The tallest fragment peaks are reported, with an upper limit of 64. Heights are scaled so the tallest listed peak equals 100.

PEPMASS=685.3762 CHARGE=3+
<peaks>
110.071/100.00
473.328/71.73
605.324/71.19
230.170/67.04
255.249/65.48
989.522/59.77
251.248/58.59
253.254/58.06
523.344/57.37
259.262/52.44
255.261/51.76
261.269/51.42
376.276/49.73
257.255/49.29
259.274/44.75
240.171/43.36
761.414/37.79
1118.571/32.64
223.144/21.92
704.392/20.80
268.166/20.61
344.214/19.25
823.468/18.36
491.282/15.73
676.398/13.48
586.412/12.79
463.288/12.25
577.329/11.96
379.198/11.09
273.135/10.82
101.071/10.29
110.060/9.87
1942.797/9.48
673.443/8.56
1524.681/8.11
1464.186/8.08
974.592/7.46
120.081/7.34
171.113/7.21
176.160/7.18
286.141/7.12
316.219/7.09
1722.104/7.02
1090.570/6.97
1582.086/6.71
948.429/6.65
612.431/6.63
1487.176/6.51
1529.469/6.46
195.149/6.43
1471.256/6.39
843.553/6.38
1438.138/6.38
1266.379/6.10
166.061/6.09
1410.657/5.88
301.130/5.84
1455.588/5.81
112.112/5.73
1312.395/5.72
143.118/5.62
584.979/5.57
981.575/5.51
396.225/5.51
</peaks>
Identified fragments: 376.28: y1 +K[+229.1629], 523.34: y2 +F, 823.47: y4 +HY, 344.21: b1 +[+229.1629]-N, 491.28: b2 +F, 605.32: b3 +N, 704.39: b4 +V, 761.41: b5 +G, 989.52: b7 +LD, 1118.57: b8 +E, 316.22: a1, 463.29: a2, 577.33: a3, 676.40: a4, 1090.57: a8, 286.14: internal GLD, 110.07: Imm-H, 120.08: Imm-F, 230.17: intact tag
Suggested sequence: [+229.1629]-NFNVGLDEIHYFK[+229.1629], probability 0.99
Elemental formula: C91[13C]8H146N20[15N]2O25 | Monoisotopic mass: 2053.1039 Da | Error: +1.4 ppm | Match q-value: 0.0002 | Source protein: Family 31 glucosidase KIAA1161 (MGAL_10B063783, A0A8B6H031) | Precursor neutral mass: 2053.107 Da

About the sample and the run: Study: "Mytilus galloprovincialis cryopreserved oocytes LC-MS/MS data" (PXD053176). This one is from Mytilus galloprovincialis. The study tests how two cryoprotectants, dimethyl sulfoxide and ethylene glycol, affect Mediterranean mussel oocytes, either alone with flash freezing or followed by monitored slow freezing, against seawater controls. Oocytes from four females were split into five treatments. The 20 samples were TMT-labelled and pooled, so each run holds a mix of conditions. The sample: material: oocytes; multiplexed conditions: seawater control, DMSO 1.5 M, ethylene glycol 1.5 M, each cryoprotectant with flash freezing or monitored slow freezing; fraction: 6. Protein cleavage by trypsin. The mass spectrometer was LTQ Orbitrap Elite.